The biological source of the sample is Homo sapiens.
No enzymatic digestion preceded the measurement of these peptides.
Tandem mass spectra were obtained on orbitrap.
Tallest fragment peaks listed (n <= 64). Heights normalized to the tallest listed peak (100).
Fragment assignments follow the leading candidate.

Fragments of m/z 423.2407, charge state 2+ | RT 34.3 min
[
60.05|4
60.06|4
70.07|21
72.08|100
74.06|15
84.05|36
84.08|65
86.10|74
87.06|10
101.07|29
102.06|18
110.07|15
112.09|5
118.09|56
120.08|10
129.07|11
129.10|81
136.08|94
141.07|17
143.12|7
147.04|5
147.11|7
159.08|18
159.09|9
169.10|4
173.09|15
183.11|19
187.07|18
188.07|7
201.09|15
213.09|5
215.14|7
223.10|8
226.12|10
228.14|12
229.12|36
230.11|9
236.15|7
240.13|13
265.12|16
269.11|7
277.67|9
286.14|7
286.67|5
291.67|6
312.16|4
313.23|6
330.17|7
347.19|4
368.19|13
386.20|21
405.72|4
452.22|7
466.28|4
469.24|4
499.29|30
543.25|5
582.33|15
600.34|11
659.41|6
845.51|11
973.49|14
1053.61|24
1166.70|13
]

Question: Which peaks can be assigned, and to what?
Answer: immonium V (72.08) | immonium T (74.06) | immonium E-H2O (84.05) | immonium K-NH3 (84.08) | immonium L/I (86.10) | immonium Q (101.07) | immonium E (102.06) | y1 (118.09) | a2 (159.08) | b2 (187.07) | y2-H2O (228.14) | y2-NH3 (229.12) | b6-H2O++ (291.67) | internal-KAI (313.23) | y3-NH3 (330.17) | y3 (347.19) | b4-H2O (368.19) | b4 (386.20) | b5 (499.29) | b6-H2O (582.33) | b6 (600.34) | y6 (659.41)

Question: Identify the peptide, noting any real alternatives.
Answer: GEKAITQV - 0.98

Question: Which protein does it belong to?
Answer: Insulin-like growth factor-binding protein 7 (IGFBP7, Q16270), residues 144 to 151.

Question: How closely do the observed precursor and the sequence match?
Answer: The error is +1.7 ppm, given a calculated m/z of 423.2400.

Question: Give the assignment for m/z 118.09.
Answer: m/z 118.09 = y1; the last residue (V), charge 1+.